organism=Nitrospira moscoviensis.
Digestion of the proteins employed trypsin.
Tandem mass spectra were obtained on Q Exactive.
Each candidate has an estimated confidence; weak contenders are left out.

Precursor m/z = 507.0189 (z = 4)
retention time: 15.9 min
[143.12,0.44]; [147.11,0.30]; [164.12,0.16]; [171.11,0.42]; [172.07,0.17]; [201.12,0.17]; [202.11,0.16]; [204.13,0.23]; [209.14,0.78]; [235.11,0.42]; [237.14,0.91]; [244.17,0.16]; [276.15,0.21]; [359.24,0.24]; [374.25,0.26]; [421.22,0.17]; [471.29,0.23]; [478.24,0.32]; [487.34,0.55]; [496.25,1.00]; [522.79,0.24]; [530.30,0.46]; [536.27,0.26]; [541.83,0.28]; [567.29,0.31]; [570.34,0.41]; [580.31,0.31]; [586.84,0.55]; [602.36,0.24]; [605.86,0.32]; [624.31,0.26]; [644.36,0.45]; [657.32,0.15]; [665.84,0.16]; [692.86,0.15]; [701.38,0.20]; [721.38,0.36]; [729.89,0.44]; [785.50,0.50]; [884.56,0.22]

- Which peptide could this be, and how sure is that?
  1. HVTTGAGNDLERATDLARK 0.99

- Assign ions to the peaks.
  y1 = 147.11, y3 = 374.25, y4 = 487.34, y4++ = 244.17, y5 = 602.36, y9++ = 530.30, y10++ = 586.84, y11++ = 644.36, y12++ = 701.38, y13++ = 729.89, b2 = 237.14, b5 = 496.25, b6 = 567.29, b7 = 624.31, y12-NH3++ = 692.86, y13-NH3++ = 721.38, b4-H2O = 421.22, b5-H2O = 478.24, a2 = 209.14, internal GN = 172.07, internal VT = 201.12

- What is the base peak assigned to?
  The ion b5 accounts for m/z 496.25: the first 5 residues (HVTTG), charge 1+.